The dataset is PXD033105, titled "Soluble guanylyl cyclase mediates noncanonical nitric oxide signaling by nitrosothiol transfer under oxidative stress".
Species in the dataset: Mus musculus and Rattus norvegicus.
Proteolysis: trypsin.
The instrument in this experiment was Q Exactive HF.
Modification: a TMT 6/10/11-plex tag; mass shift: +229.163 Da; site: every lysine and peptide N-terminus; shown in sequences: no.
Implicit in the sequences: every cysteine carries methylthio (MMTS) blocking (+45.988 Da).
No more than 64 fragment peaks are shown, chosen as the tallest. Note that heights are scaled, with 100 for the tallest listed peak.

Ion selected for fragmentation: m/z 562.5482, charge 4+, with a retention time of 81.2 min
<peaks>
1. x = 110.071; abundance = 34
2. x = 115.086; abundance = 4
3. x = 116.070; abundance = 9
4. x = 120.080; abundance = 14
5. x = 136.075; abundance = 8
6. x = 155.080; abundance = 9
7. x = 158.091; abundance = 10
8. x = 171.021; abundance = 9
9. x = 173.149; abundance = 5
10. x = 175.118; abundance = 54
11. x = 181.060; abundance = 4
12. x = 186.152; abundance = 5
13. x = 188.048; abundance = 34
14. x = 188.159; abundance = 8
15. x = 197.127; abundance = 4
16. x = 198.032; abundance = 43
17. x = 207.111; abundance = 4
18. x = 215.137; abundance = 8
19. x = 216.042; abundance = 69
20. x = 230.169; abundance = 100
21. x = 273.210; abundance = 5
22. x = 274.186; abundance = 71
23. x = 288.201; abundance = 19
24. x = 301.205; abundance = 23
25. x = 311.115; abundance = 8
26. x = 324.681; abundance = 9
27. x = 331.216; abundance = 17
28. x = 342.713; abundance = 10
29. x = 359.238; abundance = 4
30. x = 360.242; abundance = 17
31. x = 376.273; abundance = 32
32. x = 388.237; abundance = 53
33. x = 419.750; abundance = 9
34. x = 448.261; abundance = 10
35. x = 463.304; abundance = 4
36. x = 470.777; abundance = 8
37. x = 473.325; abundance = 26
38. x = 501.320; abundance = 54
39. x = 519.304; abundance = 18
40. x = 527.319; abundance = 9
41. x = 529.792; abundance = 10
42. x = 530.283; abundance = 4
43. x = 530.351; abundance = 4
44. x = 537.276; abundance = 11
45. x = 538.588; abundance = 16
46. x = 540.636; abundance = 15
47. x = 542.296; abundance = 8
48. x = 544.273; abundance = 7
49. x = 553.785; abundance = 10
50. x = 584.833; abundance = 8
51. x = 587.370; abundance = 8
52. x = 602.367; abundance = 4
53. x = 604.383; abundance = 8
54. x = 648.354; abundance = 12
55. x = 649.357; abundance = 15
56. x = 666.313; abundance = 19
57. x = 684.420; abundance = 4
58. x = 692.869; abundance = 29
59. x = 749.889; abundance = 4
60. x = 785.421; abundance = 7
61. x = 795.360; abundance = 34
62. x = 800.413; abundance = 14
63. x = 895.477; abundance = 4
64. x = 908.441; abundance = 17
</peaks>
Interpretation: ASLM[+15.9949]TNSEDIHKGDVR, high, 99%
Formula: C88[13C]8H161N25[15N]2O32S
Calculated monoisotopic mass: 2246.1731 Da
Mass error: -4.2 ppm
Share of listed intensity explained: 49%
Backbone bonds with an ion: 12 of 15
Fragment assignments: [(230.169, "tag ion"), (274.186, "y_2"), (501.320, "b_3"), (175.118, "y_1"), (388.237, "b_2"), (110.071, "Imm-H"), (692.869, "y_10(2+)"), (473.325, "a_3"), (301.205, "b_1"), (360.242, "a_2"), (649.357, "y_9(2+)"), (800.413, "y_12(2+)"), (648.354, "b_4"), (158.091, "y_1-NH3"), (527.319, "y_7(2+)"), (470.777, "y_6(2+)"), (584.833, "y_8(2+)"), (273.210, "a_1"), (749.889, "y_11(2+)")]